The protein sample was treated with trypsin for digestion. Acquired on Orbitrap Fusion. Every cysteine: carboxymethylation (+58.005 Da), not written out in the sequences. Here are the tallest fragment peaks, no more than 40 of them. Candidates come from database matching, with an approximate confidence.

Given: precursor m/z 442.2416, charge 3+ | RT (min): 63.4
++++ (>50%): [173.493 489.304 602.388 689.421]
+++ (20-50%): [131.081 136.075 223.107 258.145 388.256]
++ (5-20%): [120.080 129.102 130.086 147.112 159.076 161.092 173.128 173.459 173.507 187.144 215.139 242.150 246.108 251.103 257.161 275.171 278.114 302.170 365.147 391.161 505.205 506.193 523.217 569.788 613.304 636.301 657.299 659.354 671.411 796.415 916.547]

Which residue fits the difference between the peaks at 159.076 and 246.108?
The spacing of 87.032 matches serine (S), whose residue mass is 87.032.

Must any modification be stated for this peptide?
Nope.

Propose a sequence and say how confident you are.
SASYNLSLTLQK [near certain]

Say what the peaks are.
y1: 147.112
y2: 275.171
y3: 388.256
y4: 489.304
y5: 602.388
y6: 689.421
y8: 916.547
b2: 159.076
b3: 246.108
b5: 523.217
b6: 636.301
y1-H2O: 129.102
y1-NH3: 130.086
y2-H2O: 257.161
y2-NH3: 258.145
y6-H2O: 671.411
b4-H2O: 391.161
b5-H2O: 505.205
b5-NH3: 506.193
a2: 131.081
int LT-CO: 187.144
int LT: 215.139
int SY-CO: 223.107
int LQ: 242.150
int SY: 251.103
int YN: 278.114
int SLT: 302.170
int SYN: 365.147
Y immonium: 136.075

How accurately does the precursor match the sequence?
Against the calculated m/z of 442.2418, the error is -0.3 ppm.

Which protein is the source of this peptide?
LIM domain binding 3 (LDB3, A0A8D1NJ73), residues 71 to 82; number of other genes with the same peptide: 11.

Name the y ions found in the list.
y1, y2, y3, y4, y5, y6 and y8.